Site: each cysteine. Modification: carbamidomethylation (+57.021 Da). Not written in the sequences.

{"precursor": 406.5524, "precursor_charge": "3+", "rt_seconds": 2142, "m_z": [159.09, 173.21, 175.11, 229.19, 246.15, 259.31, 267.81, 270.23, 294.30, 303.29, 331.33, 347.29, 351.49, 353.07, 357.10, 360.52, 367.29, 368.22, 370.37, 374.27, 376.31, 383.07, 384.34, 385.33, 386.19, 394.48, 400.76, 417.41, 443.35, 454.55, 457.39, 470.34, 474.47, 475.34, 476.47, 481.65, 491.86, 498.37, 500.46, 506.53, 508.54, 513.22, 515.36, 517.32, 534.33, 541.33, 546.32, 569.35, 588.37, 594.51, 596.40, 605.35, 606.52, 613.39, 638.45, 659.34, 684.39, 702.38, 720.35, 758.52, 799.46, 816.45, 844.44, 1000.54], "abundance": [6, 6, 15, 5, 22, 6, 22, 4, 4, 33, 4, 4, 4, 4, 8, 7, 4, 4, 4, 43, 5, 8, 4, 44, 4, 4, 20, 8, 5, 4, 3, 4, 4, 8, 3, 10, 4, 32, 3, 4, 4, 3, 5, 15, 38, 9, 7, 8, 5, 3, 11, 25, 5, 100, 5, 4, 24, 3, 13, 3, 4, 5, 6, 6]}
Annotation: 175.11 y1, 246.15 y2, 374.27 y3, 534.33 y4, 267.81 y4^2, 605.35 y5, 303.29 y5^2, 720.35 y6, 417.41 y7^2, 270.23 b2, 385.33 b3, 498.37 b4, 613.39 b5, 684.39 b6, 844.44 b7, 229.19 y2-NH3, 517.32 y4-NH3, 702.38 y6-H2O, 367.29 b3-H2O, 470.34 a4, 400.76 precursor-H2O^3, 386.19 b3 M+1, 606.52 y5 M+1
Peptide: RLDLDACKAR (very high)
Modifications: only the fixed ones
Chemical formula: C49H88N18O16S
Error: +0.6 ppm
Backbone bonds with an ion: 8 of 9
Neutral mass: 1216.635 Da
Order taken from the database: R1-L2

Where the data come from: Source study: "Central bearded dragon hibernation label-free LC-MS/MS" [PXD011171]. Species: Pogona vitticeps. Protease for the digest: trypsin. Spectra from Orbitrap Fusion Lumos. Fragment m/z values are accurate only to about 0.5.